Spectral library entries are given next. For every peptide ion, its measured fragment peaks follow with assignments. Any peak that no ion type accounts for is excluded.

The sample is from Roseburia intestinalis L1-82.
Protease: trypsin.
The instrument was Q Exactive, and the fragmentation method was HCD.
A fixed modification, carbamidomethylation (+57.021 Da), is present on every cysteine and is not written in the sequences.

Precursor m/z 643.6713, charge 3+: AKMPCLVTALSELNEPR
mz:145.097 height:6.6 annotation:int(TA-28) / mz:155.081 height:3.8 annotation:int(TA-18)
mz:157.134 height:10.5 annotation:int(AL-28) / mz:158.092 height:3.4 annotation:y1-17
mz:173.092 height:10.6 annotation:int(TA) / mz:173.128 height:7.1 annotation:int(VT-28)
mz:175.119 height:15.2 annotation:y1 / mz:183.113 height:13.1 annotation:b2-17
mz:185.128 height:5.9 annotation:int(AL) / mz:185.165 height:8.3 annotation:int(LV-28)
mz:189.087 height:7.5 annotation:int(SE-28) / mz:199.071 height:4.4 annotation:int(SE-18)
mz:199.108 height:6.2 annotation:int(EP-28) / mz:200.139 height:20.1 annotation:b2
mz:201.123 height:25.7 annotation:int(VT) / mz:213.160 height:5.0 annotation:int(LV)
mz:217.082 height:13.9 annotation:int(SE) / mz:227.103 height:5.4 annotation:int(EP)
mz:228.134 height:3.4 annotation:int(LN) / mz:230.096 height:4.7 annotation:int(PC-28)
mz:244.093 height:6.1 annotation:int(NE) / mz:255.145 height:16.9 annotation:y2-17
mz:258.090 height:13.7 annotation:int(PC) / mz:272.172 height:90.3 annotation:y2
mz:312.155 height:3.7 annotation:int(LSE-18) / mz:313.169 height:3.8 annotation:b3-18
mz:330.165 height:4.0 annotation:int(LSE) / mz:331.180 height:9.7 annotation:b3
mz:371.174 height:17.2 annotation:int(PCL) / mz:383.206 height:3.3 annotation:y3-18
mz:389.129 height:3.2 annotation:int(MPC) / mz:401.214 height:11.8 annotation:y3
mz:470.243 height:14.5 annotation:y8-18(2+) / mz:477.748 height:3.7 annotation:b9-18(2+)
mz:486.755 height:4.3 annotation:b9(2+) / mz:498.231 height:5.6 annotation:y4-17
mz:502.217 height:3.6 annotation:int(MPCL) / mz:515.257 height:51.2 annotation:y4
mz:588.262 height:4.2 annotation:b5 / mz:628.341 height:54.7 annotation:y5
mz:684.320 height:3.1 annotation:b6-17 / mz:701.344 height:9.5 annotation:b6
mz:739.369 height:4.3 annotation:y6-18 / mz:740.358 height:3.2 annotation:y6-17
mz:757.383 height:35.1 annotation:y6 / mz:800.415 height:8.6 annotation:b7
mz:826.403 height:7.1 annotation:y7-18 / mz:827.390 height:6.0 annotation:y7-17
mz:844.415 height:100.0 annotation:y7 / mz:883.453 height:5.3 annotation:b8-18
mz:901.464 height:6.2 annotation:b8 / mz:954.483 height:4.1 annotation:b9-18
mz:957.499 height:27.4 annotation:y8 / mz:972.500 height:17.8 annotation:b9
mz:1028.537 height:11.4 annotation:y9 / mz:1085.591 height:3.6 annotation:b10
mz:1129.584 height:16.4 annotation:y10 / mz:1301.667 height:3.6 annotation:b12
Est. probability: 0.99

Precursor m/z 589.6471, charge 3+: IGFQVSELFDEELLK
mz:129.102 height:44.4 annotation:y1-18 / mz:130.086 height:26.8 annotation:y1-17
mz:143.118 height:9.7 annotation:a2 / mz:147.113 height:44.2 annotation:y1
mz:171.113 height:13.2 annotation:b2 / mz:242.186 height:11.1 annotation:y2-18
mz:260.197 height:40.5 annotation:y2 / mz:312.155 height:8.3 annotation:int(SEL-18)
mz:318.181 height:12.6 annotation:b3 / mz:330.165 height:9.4 annotation:int(SEL)
mz:333.155 height:43.7 annotation:int(GFQ) / mz:354.166 height:8.3 annotation:int(EEL-18)
mz:372.176 height:12.3 annotation:int(EEL) / mz:373.280 height:22.0 annotation:y3
mz:374.119 height:68.8 annotation:int(DEE) / mz:392.144 height:15.1 annotation:int(FDE)
mz:429.235 height:4.2 annotation:int(VSEL) / mz:432.224 height:22.2 annotation:int(GFQV)
mz:446.240 height:37.9 annotation:b4 / mz:447.237 height:13.0 annotation:y7(2+)
mz:484.314 height:4.9 annotation:y4-18 / mz:487.203 height:36.4 annotation:int(DEEL)
mz:502.322 height:23.8 annotation:y4 / mz:517.313 height:10.0 annotation:a5
mz:521.189 height:24.6 annotation:int(FDEE) / mz:545.309 height:18.5 annotation:b5
mz:613.355 height:4.6 annotation:y5-18 / mz:614.326 height:4.6 annotation:b6-18
mz:631.365 height:44.4 annotation:y5 / mz:733.385 height:3.7 annotation:a7
mz:743.371 height:12.8 annotation:b7-18 / mz:746.391 height:100.0 annotation:y6
mz:761.381 height:25.2 annotation:b7 / mz:856.458 height:4.6 annotation:b8-18
mz:875.455 height:4.3 annotation:y7-18 / mz:893.461 height:94.0 annotation:y7
mz:1006.545 height:21.0 annotation:y8 / mz:1222.617 height:4.2 annotation:y10
Est. probability: 0.99